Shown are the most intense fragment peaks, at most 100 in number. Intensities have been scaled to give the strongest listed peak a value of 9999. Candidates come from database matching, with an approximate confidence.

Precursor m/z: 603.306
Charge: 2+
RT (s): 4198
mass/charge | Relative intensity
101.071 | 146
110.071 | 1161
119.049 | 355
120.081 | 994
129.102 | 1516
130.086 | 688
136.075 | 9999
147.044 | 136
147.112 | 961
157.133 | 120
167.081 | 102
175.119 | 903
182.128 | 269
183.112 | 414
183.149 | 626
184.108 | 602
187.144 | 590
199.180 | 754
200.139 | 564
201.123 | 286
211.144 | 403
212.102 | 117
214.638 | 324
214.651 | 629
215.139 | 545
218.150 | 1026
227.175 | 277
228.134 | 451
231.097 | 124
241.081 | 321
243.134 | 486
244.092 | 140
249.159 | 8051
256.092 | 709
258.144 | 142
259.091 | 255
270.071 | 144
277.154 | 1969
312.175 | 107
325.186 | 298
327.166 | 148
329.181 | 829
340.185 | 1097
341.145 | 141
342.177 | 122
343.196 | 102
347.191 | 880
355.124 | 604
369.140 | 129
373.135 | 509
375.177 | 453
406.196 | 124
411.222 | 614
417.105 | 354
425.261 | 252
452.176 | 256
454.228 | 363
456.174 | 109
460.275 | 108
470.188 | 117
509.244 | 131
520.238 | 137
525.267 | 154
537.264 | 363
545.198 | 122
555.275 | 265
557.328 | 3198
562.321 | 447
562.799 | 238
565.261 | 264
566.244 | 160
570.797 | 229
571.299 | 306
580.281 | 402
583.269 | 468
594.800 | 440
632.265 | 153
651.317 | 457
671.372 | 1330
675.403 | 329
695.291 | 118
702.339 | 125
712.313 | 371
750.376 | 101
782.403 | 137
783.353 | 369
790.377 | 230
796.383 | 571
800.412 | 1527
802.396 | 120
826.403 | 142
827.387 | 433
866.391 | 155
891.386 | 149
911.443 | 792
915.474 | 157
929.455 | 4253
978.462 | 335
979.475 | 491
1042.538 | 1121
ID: YLEENPLEAK, probability 0.50; alternatively YLEENPIEAK, probability 0.50
Ion assignments for the leading candidate:
* 136.075 = Imm-Y
* 249.159 = a2
* 929.455 = y8
* 557.328 = y5
* 277.154 = b2
* 800.412 = y7
* 129.102 = y1-H2O
* 671.372 = y6
* 1042.538 = y9
* 340.185 = PLE internal
* 218.150 = y2
* 147.112 = y1
* 347.191 = y3
* 329.181 = y3-H2O
* 911.443 = y8-H2O
* 130.086 = y1-NH3
* 183.149 = PL-CO internal
* 411.222 = PLEA internal
* 355.124 = EEN-H2O internal
* 184.108 = NP-CO internal
* 200.139 = y2-H2O
* 215.139 = LE-CO internal
* 373.135 = EEN internal
* 243.134 = LE internal
* 211.144 = PL internal
* 454.228 = ENPL internal
* 241.081 = EE-H2O internal
* 325.186 = NPL internal
* 201.123 = y2-NH3
* 259.091 = EE internal
* 341.145 = ENP internal
* 244.092 = EN internal
* 782.403 = y7-H2O
* 231.097 = EE-CO internal
* 406.196 = b3
* 212.102 = NP internal
* 470.188 = EENP internal
* 460.275 = y4

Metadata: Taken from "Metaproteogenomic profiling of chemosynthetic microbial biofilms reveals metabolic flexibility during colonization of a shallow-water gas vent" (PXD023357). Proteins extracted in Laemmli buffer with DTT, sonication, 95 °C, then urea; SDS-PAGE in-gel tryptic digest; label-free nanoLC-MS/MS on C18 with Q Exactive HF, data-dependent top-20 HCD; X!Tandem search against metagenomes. The sample: organism: microbial mat metagenome (Epsilon- and Gammaproteobacteria); material: filamentous microbial biofilm; setting: shallow-water marine gas vent, about 3 m depth; extract: total protein, Laemmli buffer and urea, in-gel trypsin digest; method: label-free nanoLC-MS/MS, C18, Q Exactive HF, data-dependent acquisition. The digestion used trypsin.